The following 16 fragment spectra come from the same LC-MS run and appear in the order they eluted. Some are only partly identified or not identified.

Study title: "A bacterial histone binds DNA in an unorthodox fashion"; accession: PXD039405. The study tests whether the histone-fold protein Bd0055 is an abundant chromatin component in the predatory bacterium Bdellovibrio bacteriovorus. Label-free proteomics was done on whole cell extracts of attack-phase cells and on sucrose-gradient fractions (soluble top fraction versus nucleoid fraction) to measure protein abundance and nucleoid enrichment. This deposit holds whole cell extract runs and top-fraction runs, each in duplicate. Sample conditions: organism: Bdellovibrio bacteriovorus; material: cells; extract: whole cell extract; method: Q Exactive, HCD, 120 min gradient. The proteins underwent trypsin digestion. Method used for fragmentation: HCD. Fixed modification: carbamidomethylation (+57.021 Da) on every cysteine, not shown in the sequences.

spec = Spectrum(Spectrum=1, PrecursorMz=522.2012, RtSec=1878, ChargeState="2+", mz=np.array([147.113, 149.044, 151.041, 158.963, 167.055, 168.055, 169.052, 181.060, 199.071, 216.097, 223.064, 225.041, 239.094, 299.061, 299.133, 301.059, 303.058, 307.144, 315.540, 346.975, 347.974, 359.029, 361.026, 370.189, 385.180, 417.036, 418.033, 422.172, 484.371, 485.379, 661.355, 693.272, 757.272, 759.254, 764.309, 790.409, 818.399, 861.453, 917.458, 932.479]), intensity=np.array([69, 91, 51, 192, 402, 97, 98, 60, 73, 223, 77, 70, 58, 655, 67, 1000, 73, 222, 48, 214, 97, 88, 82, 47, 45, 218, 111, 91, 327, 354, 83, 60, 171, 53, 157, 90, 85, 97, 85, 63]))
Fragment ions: 147.113 y1 +K, 307.144 y2 +C, 422.172 y3 +D, 757.272 y6 +GMM(+15.99), 216.097 b2 +TN, 693.272 y6-64, 764.309 y7-64, 199.071 b2-17
Leading candidate: TNAGMM(+15.99)DCK
Chance of being right: 0.45
Alternative assignments: TNAGM(+15.99)MDCK (prob. 0.45)
Precursor neutral mass: 1042.388 Da

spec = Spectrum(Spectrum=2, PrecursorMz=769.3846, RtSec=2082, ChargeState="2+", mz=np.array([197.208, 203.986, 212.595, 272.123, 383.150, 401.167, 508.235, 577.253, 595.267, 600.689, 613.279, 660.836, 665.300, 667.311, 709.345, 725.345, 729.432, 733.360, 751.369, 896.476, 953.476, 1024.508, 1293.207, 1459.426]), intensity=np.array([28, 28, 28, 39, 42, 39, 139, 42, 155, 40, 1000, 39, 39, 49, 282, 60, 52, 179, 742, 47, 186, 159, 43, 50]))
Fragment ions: 667.311 y5, 896.476 y7 +TK, 953.476 y8 +G, 1024.508 y9 +A, 272.123 b3 +EAA, 401.167 b4 +E, 660.836 y12-17^2, 383.150 b4-18, 725.345 b8-18
Leading candidate: EAAEIAGTKPEHER
Chance of being right: 0.90
Alternative assignments: none found
Precursor neutral mass: 1536.755 Da

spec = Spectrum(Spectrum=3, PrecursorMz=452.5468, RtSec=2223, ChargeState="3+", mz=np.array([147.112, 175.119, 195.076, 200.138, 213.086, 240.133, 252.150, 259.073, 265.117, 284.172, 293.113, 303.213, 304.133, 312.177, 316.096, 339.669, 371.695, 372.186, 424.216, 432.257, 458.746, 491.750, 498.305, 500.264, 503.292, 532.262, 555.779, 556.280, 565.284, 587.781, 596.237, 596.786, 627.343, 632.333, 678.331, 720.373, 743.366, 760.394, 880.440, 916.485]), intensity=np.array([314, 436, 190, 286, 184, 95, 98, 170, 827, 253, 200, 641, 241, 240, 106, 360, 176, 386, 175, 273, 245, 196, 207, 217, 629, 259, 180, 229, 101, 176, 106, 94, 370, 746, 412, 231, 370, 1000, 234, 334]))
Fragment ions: 175.119 y1 +R, 303.213 y2 +K, 432.257 y3 +E, 503.292 y4 +A, 252.150 y4^2, 632.333 y5 +E, 760.394 y6 +Q, 916.485 y8 +GV, 458.746 y8^2, 532.262 y9^2 +M(+15.99), 596.786 y10^2 +E, 293.113 b2 +YE, 596.237 b5 +M(+15.99)GV, 743.366 y6-17, 371.695 y6-18^2, 372.186 y6-17^2, 500.264 y9-64^2, 587.781 y10-18^2, 265.117 a2, 304.133 int M(+15.99)GV
Leading candidate: YEM(+15.99)GVQEAEKR
Chance of being right: 0.99
Alternative assignments: none found
Precursor neutral mass: 1354.619 Da

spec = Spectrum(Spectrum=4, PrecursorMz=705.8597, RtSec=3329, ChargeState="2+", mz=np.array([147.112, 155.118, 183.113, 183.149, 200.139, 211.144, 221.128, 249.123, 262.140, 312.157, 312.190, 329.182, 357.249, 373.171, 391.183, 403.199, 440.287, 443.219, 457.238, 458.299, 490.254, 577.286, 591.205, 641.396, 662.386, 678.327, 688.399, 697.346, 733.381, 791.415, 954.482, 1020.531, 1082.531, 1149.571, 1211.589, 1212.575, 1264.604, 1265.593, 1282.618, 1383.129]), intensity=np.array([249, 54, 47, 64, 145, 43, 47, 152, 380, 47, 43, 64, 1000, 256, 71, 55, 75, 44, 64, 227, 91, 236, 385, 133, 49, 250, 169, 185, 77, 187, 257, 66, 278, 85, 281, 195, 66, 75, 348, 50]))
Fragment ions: 147.112 y1 +K, 262.140 y2 +D, 391.183 y3 +E, 490.254 y4 +V, 577.286 y5 +S, 678.327 y6 +T, 791.415 y7 +L, 954.482 y8 +Y, 1082.531 y10 +GA, 1211.589 y11 +E, 1282.618 y12 +A, 200.139 b2 +KA, 329.182 b3 +E, 457.238 b5 +GA, 733.381 b7 +YL, 1020.531 b10 +TSV, 1149.571 b11 +E, 1264.604 b12 +D, 373.171 y3-18, 1265.593 y12-17, 183.113 b2-17, 312.157 b3-17, 697.346 p-17^2
Leading candidate: KAEGAYLTSVEDK
Chance of being right: 0.99
Alternative assignments: none found
Precursor neutral mass: 1409.705 Da

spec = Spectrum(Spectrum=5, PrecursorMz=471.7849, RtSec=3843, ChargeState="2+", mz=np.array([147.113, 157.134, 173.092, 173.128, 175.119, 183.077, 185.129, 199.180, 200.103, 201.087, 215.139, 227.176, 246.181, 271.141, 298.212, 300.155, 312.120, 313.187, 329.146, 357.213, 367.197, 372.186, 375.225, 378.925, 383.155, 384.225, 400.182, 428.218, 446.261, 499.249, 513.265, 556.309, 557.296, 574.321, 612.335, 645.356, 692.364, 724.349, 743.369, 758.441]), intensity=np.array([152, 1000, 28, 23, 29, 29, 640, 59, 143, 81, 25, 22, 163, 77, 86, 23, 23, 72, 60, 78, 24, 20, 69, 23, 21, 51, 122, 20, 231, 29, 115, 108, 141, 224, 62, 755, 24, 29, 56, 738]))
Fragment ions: 147.113 y1 +K, 246.181 y2 +V, 375.225 y3 +E, 446.261 y4 +A, 574.321 y5 +Q, 645.356 y6 +A, 758.441 y7 +L, 185.129 b2 +AL, 298.212 b3 +L, 357.213 y3-18, 556.309 y5-18, 557.296 y5-17, 157.134 a2, 173.092 int AE-28, 183.077 int AE-18, 199.180 int LL-28, 200.103 int AQ, 201.087 int AE, 227.176 int LL, 271.141 int AQA, 300.155 int AEV, 313.187 int LAQ, 329.146 int QAE, 384.225 int LAQA, 400.182 int AQAE
Leading candidate: ALLAQAEVK
Chance of being right: 0.99
Alternative assignments: none found
Precursor neutral mass: 941.555 Da

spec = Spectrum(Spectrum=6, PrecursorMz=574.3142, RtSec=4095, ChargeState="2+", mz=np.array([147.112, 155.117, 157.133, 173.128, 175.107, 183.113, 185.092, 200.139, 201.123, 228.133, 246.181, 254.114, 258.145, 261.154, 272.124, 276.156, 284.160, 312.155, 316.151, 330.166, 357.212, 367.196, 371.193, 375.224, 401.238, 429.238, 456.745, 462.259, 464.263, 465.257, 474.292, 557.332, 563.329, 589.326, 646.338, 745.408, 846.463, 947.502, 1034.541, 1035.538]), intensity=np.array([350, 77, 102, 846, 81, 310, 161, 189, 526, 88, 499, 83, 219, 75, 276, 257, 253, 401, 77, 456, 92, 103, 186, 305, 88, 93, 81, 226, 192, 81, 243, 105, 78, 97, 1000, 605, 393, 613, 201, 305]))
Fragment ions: 147.112 y1 +K, 276.156 y2 +E, 375.224 y3 +V, 474.292 y4 +V, 589.326 y5 +D, 646.338 y6 +G, 745.408 y7 +V, 846.463 y8 +T, 947.502 y9 +T, 1034.541 y10 +S, 201.123 b2 +LS, 258.145 y2-18, 357.212 y3-18, 465.257 y9-18^2, 183.113 b2-18, 284.160 b3-18, 173.128 a2, 272.124 int VGD, 371.193 int VGDV
Leading candidate: LSTTVGDVVEK
Chance of being right: 0.99
Alternative assignments: none found
Precursor neutral mass: 1146.614 Da

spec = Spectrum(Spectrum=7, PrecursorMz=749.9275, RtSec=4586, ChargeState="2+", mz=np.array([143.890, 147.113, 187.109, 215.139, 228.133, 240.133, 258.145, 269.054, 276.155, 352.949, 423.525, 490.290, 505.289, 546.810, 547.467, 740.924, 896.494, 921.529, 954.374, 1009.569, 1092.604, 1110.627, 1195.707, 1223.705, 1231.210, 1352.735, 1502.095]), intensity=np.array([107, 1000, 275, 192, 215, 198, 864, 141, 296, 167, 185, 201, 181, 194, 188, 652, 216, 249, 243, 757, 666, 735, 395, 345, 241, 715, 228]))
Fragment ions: 147.113 y1 +K, 276.155 y2 +E, 490.290 y4 +TI, 896.494 b8, 1009.569 b9 +L, 505.289 b9^2, 1110.627 b10 +T, 1223.705 b11 +I, 1352.735 b12 +E, 258.145 y2-18, 1092.604 b10-18, 546.810 b10-18^2, 215.139 a2, 1195.707 a11, 740.924 p-18^2
Leading candidate: EIERPVTALTIEK
Chance of being right: 0.90
Alternative assignments: none found
Precursor neutral mass: 1497.840 Da

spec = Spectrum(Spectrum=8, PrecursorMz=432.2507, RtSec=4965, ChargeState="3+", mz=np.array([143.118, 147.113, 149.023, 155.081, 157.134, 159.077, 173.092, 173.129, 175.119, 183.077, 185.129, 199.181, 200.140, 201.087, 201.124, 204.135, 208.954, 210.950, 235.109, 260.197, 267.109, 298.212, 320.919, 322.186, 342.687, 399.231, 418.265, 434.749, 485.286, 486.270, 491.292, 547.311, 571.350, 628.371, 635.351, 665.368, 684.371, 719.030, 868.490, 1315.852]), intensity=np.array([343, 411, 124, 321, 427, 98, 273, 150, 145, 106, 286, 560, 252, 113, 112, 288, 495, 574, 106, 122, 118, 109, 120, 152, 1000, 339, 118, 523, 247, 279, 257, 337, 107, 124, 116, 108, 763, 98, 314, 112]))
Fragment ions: 147.113 y1 +K, 204.135 y2 +G, 418.265 y4 +TL, 547.311 y5 +E, 684.371 y6 +H, 342.687 y6^2, 399.231 y7^2 +I, 868.490 y8 +A, 434.749 y8^2, 491.292 y9^2 +I, 201.087 b2 +EA, 201.124 y4-17^2, 183.077 b2-18, 173.092 a2, 157.134 int AL-28, 185.129 int AL, 267.109 int HE, 298.212 int ALI, 322.186 int AIH
Leading candidate: EALIAIHETLGK
Chance of being right: 0.99
Alternative assignments: none found
Precursor neutral mass: 1293.730 Da

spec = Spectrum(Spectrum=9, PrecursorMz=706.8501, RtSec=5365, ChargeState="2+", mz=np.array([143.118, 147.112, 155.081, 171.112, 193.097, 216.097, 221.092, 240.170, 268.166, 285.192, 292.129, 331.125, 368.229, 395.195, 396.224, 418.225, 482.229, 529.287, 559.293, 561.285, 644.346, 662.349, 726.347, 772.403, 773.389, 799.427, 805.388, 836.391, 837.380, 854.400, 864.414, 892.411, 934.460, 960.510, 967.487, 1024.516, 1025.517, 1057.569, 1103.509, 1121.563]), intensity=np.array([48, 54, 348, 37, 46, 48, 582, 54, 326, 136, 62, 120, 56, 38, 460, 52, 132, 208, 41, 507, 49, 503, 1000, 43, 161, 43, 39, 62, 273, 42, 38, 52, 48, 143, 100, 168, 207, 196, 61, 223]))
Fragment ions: 147.112 y1 +K, 395.195 y3 +M(+15.99)T, 482.229 y4 +S, 726.347 y6 +PF, 854.400 y7 +Q, 967.487 y8 +L, 1024.516 y9 +G, 1121.563 y10 +P, 561.285 y10^2, 221.092 b2 +YG, 292.129 b3 +A, 418.225 y4-64, 662.349 y6-64, 836.391 y7-18, 837.380 y7-17, 960.510 y9-64, 1057.569 y10-64, 529.287 y10-64^2, 193.097 a2, 143.118 int GL-28, 155.081 int PG, 171.112 int GL, 268.166 int PGL, 396.224 int PGLQ, 1025.517 y9+i
Leading candidate: YGAPGLQPFSM(+15.99)TK
Chance of being right: 0.99
Alternative assignments: none found
Precursor neutral mass: 1411.686 Da

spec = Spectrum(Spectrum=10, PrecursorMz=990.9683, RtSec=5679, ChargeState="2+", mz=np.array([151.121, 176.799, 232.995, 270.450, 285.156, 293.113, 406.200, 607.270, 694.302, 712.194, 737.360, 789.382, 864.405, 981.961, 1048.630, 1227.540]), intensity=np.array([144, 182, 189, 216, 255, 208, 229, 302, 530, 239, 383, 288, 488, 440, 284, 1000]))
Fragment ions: 607.270 y6, 694.302 y7 +S, 864.405 y9 +GL, 1227.540 y12 +SFE, 285.156 b3 +QGV, 789.382 y8-18, 737.360 b7-17, 981.961 p-18^2
Leading candidate: QGVQNNLSFEGLSSSNDGK
Chance of being right: 0.90
Alternative assignments: none found
Precursor neutral mass: 1979.922 Da

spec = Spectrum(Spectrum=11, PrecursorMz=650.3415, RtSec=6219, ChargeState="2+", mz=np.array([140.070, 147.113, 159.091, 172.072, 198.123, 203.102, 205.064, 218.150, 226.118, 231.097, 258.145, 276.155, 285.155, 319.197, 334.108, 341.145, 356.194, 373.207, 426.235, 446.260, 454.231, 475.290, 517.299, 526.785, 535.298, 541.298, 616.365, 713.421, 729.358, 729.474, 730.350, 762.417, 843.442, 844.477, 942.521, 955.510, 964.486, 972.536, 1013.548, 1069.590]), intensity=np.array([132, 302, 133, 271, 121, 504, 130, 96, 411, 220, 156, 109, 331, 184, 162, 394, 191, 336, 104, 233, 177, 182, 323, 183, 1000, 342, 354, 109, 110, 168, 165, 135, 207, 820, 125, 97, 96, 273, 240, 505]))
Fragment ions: 147.113 y1 +K, 276.155 y2 +E, 446.260 y4 +GL, 517.299 y5 +A, 616.365 y6 +V, 844.477 y8 +DI, 972.536 y9 +Q, 1069.590 y10 +P, 535.298 y10^2, 231.097 b2 +TE, 258.145 y2-18, 955.510 y9-17, 526.785 y10-17^2, 203.102 a2, 198.123 int PQ-28, 226.118 int PQ, 341.145 int PQD, 454.231 int PQDI
Leading candidate: TEPQDIVAGLEK
Chance of being right: 0.99
Alternative assignments: none found
Precursor neutral mass: 1298.668 Da
Likely also present: NGLAVLGMPAPEK/2 at m/z 648.85, with 172.072 b2, 285.155 b3, 356.194 b4, 373.207 y3, 541.298 y5, 729.358 y7

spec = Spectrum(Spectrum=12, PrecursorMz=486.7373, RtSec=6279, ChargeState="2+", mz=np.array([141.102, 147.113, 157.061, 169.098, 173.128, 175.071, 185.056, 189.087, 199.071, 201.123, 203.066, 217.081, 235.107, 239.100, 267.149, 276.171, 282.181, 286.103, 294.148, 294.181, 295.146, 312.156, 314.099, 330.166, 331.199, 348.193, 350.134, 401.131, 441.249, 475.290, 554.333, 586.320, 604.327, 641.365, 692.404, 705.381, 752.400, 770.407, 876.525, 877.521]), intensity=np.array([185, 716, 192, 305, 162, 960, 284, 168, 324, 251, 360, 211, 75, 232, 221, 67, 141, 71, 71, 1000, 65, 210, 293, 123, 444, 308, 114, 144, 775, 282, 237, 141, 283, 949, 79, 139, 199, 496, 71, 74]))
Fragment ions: 147.113 y1 +K, 294.181 y2 +F, 441.249 y3 +F, 554.333 y4 +I, 641.365 y5 +S, 770.407 y6 +E, 203.066 b2 +DS, 276.171 y2-18, 752.400 y6-18, 185.056 b2-18, 314.099 b3-18, 401.131 b4-18, 175.071 a2, 173.128 int SI-28, 189.087 int SE-28, 199.071 int SE-18, 201.123 int SI, 217.081 int SE, 267.149 int FF-28, 295.146 int FF, 312.156 int ESI-18, 330.166 int ESI, 348.193 int SIF
Leading candidate: DSESIFFK
Chance of being right: 0.99
Alternative assignments: none found
Precursor neutral mass: 971.460 Da

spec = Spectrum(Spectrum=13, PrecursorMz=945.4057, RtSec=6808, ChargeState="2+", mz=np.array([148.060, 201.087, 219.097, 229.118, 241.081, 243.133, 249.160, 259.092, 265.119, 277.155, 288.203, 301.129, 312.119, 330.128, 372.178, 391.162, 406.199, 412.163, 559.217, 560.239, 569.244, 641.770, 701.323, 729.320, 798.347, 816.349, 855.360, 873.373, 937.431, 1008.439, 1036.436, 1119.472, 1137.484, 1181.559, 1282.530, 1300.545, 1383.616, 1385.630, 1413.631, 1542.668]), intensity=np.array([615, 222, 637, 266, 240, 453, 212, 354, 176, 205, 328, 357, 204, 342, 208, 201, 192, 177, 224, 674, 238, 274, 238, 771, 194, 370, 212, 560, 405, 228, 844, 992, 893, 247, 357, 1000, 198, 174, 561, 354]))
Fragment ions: 148.060 y1 +E, 219.097 y2 +A, 301.129 b2 +HY, 559.217 b4 +EE, 729.320 b6 +GL, 816.349 b7 +S, 873.373 b8 +G, 1036.436 b9 +Y, 1137.484 b10 +T, 569.244 b10^2, 1300.545 b11 +Y, 1413.631 b12 +L, 1542.668 b13 +E, 201.087 y2-18, 330.128 y3-18, 412.163 b3-18, 798.347 b7-18, 855.360 b8-18, 1119.472 b10-18, 560.239 b10-18^2, 1282.530 b11-18, 641.770 b11-18^2, 701.323 a6, 1008.439 a9, 1385.630 a12, 241.081 int EE-18, 243.133 int LE, 249.160 int YL-28, 259.092 int EE, 265.119 int YT, 277.155 int YL, 372.178 int LEE, 406.199 int YLE
Leading candidate: HYEEGLSGYTYLEEAE
Chance of being right: 0.99
Alternative assignments: none found
Precursor neutral mass: 1888.797 Da

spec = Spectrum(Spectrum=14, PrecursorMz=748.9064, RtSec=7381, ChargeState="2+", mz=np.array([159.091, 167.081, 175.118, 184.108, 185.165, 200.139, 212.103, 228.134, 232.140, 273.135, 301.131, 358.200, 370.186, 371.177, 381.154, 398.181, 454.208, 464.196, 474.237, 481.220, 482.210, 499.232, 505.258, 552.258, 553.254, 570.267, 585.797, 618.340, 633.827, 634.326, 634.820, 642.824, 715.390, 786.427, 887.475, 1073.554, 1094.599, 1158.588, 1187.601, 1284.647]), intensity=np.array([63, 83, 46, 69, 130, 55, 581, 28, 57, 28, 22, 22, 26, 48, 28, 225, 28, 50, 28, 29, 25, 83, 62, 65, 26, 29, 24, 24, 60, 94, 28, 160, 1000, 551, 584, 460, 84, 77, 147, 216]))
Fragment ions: 175.118 y1 +R, 232.140 y2 +G, 505.258 y4 +CI, 618.340 y5 +I, 715.390 y6 +P, 358.200 y6^2, 786.427 y7 +A, 887.475 y8 +T, 1073.554 y9 +W, 1187.601 y10 +N, 1284.647 y11 +P, 642.824 y11^2, 633.827 y11-18^2, 185.165 a2, 184.108 int PN-28, 212.103 int PN, 273.135 int NW-28, 301.131 int NW, 371.177 int PIC, 398.181 int PNW, 499.232 int PNWT, 570.267 int PNWTA, 159.091 Imm-W
Leading candidate: LVPNWTAPICIGR
Chance of being right: 0.99
Alternative assignments: none found
Precursor neutral mass: 1495.798 Da

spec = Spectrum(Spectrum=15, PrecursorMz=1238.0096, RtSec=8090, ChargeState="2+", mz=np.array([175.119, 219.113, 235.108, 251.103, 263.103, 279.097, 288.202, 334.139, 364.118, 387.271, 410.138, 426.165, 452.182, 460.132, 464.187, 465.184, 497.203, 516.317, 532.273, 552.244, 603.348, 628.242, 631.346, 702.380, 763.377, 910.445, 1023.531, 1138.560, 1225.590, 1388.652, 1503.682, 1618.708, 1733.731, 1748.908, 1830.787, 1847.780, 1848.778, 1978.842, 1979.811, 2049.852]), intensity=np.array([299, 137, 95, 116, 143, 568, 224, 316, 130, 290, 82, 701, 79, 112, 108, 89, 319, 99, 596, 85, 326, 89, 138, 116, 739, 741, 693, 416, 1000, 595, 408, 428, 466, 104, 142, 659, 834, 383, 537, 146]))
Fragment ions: 175.119 y1 +R, 288.202 y2 +I, 387.271 y3 +V, 516.317 y4 +E, 603.348 y5 +S, 763.377 y6 +C, 910.445 y7 +F, 1023.531 y8 +L, 1138.560 y9 +D, 1225.590 y10 +S, 1388.652 y11 +Y, 1503.682 y12 +D, 1618.708 y13 +D, 1733.731 y14 +D, 1847.780 y15 +N, 2049.852 y17 +AM, 279.097 b2 +YD, 426.165 b3 +F, 497.203 b4 +A, 628.242 b5 +M, 251.103 a2, 219.113 int FA, 235.108 int DF-28, 263.103 int DF, 334.139 int DFA, 460.132 int NDDD, 465.184 int DFAM, 1848.778 y15+i
Leading candidate: YDFAMNDDDYSDLFCSEVIR
Chance of being right: 0.99
Alternative assignments: none found
Precursor neutral mass: 2474.005 Da

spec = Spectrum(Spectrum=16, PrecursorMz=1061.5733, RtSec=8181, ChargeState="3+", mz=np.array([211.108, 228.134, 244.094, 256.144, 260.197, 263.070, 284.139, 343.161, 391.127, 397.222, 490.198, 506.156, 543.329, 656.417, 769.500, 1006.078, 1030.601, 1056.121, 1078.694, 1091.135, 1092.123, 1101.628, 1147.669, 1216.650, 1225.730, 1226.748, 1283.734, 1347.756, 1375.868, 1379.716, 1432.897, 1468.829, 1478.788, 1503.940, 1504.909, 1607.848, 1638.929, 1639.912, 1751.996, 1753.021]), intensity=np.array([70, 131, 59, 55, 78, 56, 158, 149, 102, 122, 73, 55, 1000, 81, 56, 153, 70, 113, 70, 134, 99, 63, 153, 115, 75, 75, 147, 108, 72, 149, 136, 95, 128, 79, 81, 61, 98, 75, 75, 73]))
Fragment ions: 260.197 y2 +LK, 543.329 y4 +PW, 656.417 y5 +I, 769.500 y6 +L, 1078.694 y9 +PLV, 1375.868 y12 +PIS, 1432.897 y13 +G, 1503.940 y14 +A, 1006.078 y21^2, 1091.135 y23^2 +AV, 1147.669 y24^2 +I, 1225.730 y26^2 +GV, 228.134 b2 +VQ, 343.161 b3 +D, 490.198 b4 +M(+15.99), 211.108 b2-17, 244.094 int QD, 256.144 int PW-28, 263.070 int DM(+15.99), 284.139 int PW, 391.127 int QDM(+15.99), 397.222 int IPW
Leading candidate: VQDM(+15.99)GADGVIAVGAGAGGHAGPISPLVLIPWLK
Chance of being right: 0.90
Alternative assignments: none found
Precursor neutral mass: 3181.698 Da